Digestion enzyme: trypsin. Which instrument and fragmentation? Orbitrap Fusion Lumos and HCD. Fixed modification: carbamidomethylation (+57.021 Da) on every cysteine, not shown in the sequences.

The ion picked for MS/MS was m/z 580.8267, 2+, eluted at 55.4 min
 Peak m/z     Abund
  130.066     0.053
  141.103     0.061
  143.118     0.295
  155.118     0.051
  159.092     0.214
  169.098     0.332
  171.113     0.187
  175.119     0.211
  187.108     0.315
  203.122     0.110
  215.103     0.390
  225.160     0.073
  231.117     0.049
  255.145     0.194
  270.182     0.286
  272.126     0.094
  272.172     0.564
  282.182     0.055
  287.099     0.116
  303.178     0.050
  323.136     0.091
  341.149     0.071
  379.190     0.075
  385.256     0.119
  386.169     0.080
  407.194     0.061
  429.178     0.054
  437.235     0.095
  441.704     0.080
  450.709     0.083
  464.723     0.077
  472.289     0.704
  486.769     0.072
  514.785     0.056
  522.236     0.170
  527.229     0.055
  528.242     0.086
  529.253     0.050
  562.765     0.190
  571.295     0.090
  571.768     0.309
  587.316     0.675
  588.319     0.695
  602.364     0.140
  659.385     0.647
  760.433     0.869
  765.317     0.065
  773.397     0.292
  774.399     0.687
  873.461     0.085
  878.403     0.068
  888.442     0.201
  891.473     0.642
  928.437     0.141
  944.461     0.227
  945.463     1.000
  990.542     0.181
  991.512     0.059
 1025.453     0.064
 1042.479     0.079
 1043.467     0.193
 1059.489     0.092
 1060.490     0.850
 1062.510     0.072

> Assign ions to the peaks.
- y8, 760.433
- y7, 659.385
- y9, 891.473
- a2, 143.118
- b3, 270.182
- y1, 175.119
- b2, 171.113
- y10, 990.542
- y6, 602.364
- y9-H2O 2+, 437.235
- y10-H2O 2+, 486.769

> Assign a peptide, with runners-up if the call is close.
{"GIVMTGGGSLIR": "99%"}

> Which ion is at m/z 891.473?
That peak, m/z 891.473, is y9: the last 9 residues (MTGGGSLIR), charge 1+.

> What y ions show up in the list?
y1, y6, y7, y8, y9 and y10.